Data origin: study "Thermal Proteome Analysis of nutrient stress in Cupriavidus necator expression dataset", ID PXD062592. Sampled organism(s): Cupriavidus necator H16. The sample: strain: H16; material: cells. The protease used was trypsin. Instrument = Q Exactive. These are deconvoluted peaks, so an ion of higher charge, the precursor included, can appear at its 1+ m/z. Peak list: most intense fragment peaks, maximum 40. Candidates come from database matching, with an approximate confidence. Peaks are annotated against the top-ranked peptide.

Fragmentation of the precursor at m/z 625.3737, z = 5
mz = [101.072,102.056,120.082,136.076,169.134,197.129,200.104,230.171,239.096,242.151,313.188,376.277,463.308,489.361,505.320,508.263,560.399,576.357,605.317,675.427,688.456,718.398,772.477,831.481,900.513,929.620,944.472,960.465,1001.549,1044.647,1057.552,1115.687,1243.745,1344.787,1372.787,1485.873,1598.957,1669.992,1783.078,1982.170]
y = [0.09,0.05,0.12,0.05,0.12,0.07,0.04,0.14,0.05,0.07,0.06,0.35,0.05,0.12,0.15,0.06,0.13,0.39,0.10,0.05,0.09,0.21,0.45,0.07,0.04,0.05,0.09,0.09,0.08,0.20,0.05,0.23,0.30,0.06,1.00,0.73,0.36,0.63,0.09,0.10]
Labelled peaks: {"b9": 1372.787, "b10": 1485.873, "b12": 1669.992, "y5": 772.477, "y3": 576.357, "b11": 1598.957, "y1": 376.277, "b8": 1243.745, "b7": 1115.687, "b6": 1044.647, "y2": 505.320, "cleaved tag": 230.171, "int. PV-CO": 169.134, "b15": 1982.170, "imm(Q)": 101.072, "b13": 1783.078, "int. IQ": 242.151, "int. PV": 197.129, "a9": 1344.787, "int. AIQ": 313.188, "y4": 675.427, "b5": 929.620, "imm(E)": 102.056, "int. AQ": 200.104}
Shortlist:
- [+229.1629]-ALSAK[+229.1629]DAQELLAIQAAAVQPVAEK[+229.1629]	99%
Chemical formula: C131[13C]12H243N32[15N]3O41
Calculated mass: 3121.8319 Da
Bond coverage: 15 of 23
Source protein: Phasin (phaP1, Q0KBV4)
Protein's organism: Cupriavidus necator
Precursor neutral mass: 3121.832 Da
Order taken from the database: A1-K5, Q14-A15, A16-Q19